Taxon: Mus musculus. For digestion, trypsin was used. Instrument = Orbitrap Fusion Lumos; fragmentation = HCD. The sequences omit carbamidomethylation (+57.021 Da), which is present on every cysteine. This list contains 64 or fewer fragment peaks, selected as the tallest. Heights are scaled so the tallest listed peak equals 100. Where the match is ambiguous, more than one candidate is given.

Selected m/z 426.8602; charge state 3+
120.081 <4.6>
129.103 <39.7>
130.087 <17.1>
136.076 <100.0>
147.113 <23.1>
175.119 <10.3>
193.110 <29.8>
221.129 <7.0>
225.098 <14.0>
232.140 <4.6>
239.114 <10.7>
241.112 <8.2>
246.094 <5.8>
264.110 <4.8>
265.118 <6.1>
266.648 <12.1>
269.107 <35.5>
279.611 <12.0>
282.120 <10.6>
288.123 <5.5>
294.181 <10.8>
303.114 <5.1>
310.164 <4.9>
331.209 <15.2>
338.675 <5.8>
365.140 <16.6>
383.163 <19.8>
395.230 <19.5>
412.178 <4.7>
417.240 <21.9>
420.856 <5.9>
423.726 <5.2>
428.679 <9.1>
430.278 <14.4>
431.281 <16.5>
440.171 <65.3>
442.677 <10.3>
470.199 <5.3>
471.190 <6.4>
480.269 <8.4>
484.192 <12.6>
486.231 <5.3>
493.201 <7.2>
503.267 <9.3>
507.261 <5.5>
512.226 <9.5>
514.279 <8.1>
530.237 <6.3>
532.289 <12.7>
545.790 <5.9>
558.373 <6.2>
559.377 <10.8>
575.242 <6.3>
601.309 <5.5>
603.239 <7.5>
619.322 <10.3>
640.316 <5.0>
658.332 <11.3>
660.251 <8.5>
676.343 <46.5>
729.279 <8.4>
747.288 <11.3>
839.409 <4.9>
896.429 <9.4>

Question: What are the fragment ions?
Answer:
- y1 +K, 147.11
- y2 +F, 294.18
- y3 +T, 395.23
- y4 +H, 532.29
- y4²⁺, 266.65
- y5 +S, 619.32
- y5²⁺, 310.16
- y6 +G, 676.34
- y6²⁺, 338.68
- y7 +Y, 839.41
- y8 +G, 896.43
- b2 +HM, 269.11
- b4 +NG, 440.17
- b5 +Y, 603.24
- b6 +G, 660.25
- b7 +S, 747.29
- b8²⁺ +H, 442.68
- b9²⁺ +T, 493.20
- y1-H2O, 129.10
- y1-NH3, 130.09
- y4-H2O, 514.28
- y5-H2O, 601.31
- y6-H2O, 658.33
- b3-H2O, 365.14
- b7-H2O, 729.28
- b9-H2O²⁺, 484.19
- a2, 241.11
- a4, 412.18
- a5, 575.24
- precursor-H2O³⁺, 420.86
- internal SH, 225.10
- internal HT, 239.11
- internal GSH-H2O, 264.11
- internal GSH, 282.12
- internal MNG, 303.11
- immonium F, 120.08
- immonium Y, 136.08

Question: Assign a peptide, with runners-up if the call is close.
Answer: HMNGYGSHTFK - almost certain, 99%

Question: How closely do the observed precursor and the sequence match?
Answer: Theory gives m/z 426.8610; the error is then -1.9 ppm.

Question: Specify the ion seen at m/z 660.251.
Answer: You are looking at b6 at m/z 660.251, which corresponds to the first 6 residues (HMNGYG), charge 1+.

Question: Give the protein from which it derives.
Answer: Catalase (Cat, P24270), residues 211 to 221; the same sequence is also encoded elsewhere (other genes: 1).

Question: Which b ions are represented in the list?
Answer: b2, b4, b5, b6, b7, b8 and b9.